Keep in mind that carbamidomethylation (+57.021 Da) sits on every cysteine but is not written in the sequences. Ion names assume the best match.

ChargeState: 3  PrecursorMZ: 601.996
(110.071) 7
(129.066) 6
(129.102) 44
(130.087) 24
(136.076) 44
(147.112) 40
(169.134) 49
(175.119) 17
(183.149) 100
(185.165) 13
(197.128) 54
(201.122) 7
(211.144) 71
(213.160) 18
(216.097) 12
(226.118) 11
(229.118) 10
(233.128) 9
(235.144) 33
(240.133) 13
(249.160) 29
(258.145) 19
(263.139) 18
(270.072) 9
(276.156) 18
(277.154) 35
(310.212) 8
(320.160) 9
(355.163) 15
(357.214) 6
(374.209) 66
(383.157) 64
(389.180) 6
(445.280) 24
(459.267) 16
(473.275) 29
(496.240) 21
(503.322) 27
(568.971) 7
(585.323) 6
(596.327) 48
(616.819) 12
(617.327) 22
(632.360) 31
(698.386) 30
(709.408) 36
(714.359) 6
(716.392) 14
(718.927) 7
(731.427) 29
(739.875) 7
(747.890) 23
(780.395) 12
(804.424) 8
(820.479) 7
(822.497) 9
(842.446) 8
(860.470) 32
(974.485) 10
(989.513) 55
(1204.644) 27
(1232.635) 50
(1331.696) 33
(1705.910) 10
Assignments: y_1-H2O+ (129.102); y_1-NH3+ (130.087); immonium Y (136.076); y_1+ (147.112); a_2+ (169.134); int PL-CO (183.149); b_2+ (197.128); int VE-CO (201.122); int PL (211.144); int VE (229.118); int YV-CO (235.144); int LY-CO (249.160); y_2-H2O+ (258.145); int YV (263.139); y_2+ (276.156); int LY (277.154); b_3+ (310.212); int YVG (320.160); y_3-H2O+ (357.214); int PLY (374.209); a_4+ (445.280); b_4+ (473.275); y_4+ (503.322); y_15+++ (568.971); p-NH3+++ (596.327); y_11++ (616.819); int PLYVGS (617.327); y_5+ (632.360); b_7-H2O+ (698.386); b_7+ (716.392); y_6+ (731.427); y_13++ (747.890); y_14++ (804.424); y_7+ (860.470); y_8+ (989.513); y_11+ (1232.635); y_12+ (1331.696)
Leading candidate: VPLYVGSVEEVEKVEK, probability 0.99
Chemical formula: C82H134N18O27; Share of listed intensity explained: 75%; Cleavages seen: 13 of 15; Species: Brachypodium distachyon; Observed mass: 1802.966 Da; Order not fixed by the main ion series: G6-S7, K13-V14

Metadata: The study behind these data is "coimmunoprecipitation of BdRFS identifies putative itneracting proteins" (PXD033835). Biological source: Brachypodium distachyon. Experimental condition: material: leaf; health: healthy; extract: co-immunoprecipitation eluate, in-gel trypsin digest. The digest was prepared with trypsin. The peptides were measured on Q Exactive HF. Fragment m/z values are singly charged equivalents where a charge could be assigned, and as recorded otherwise.